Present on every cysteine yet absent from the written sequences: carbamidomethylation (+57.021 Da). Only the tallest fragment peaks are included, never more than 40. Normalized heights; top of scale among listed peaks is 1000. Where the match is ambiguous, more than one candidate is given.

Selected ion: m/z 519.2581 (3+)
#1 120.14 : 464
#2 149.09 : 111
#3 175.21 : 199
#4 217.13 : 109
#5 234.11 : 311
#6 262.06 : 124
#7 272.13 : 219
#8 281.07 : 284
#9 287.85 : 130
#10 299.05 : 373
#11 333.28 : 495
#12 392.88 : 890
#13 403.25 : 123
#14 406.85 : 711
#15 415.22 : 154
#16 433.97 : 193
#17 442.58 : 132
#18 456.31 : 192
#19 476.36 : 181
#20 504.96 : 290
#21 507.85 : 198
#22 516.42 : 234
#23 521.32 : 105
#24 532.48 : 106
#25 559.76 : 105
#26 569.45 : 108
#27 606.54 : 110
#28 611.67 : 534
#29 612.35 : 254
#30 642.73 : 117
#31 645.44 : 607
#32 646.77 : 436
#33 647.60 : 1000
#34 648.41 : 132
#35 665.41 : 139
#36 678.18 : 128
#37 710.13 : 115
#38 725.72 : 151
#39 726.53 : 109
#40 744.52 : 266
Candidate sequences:
1) HRPCNFVEIMPR | firm, 99%
Modifications: only the fixed ones | Share of listed intensity explained: 35% | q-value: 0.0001 | Precursor neutral mass: 1554.752 Da | Order not shown by the fragments: R2-N5
Identified fragments: 175.21 y1 | 272.13 y2 | 403.25 y3 | 516.42 y4 | 645.44 y5 | 744.52 y6 | 710.13 y11^2+ | 665.41 b5 | 333.28 b5^2+ | 406.85 b6^2+ | 456.31 b7^2+ | 120.14 immonium F

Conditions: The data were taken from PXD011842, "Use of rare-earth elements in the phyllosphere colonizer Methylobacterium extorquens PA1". Sample species: Methylorubrum extorquens PA1. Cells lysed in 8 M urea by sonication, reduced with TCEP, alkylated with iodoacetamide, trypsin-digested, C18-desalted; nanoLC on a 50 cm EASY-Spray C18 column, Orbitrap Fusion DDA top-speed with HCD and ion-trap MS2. Proteins were subjected to digestion with trypsin. Instrument and fragmentation method: Orbitrap Fusion, HCD. Fragment m/z values are accurate only to about 0.5.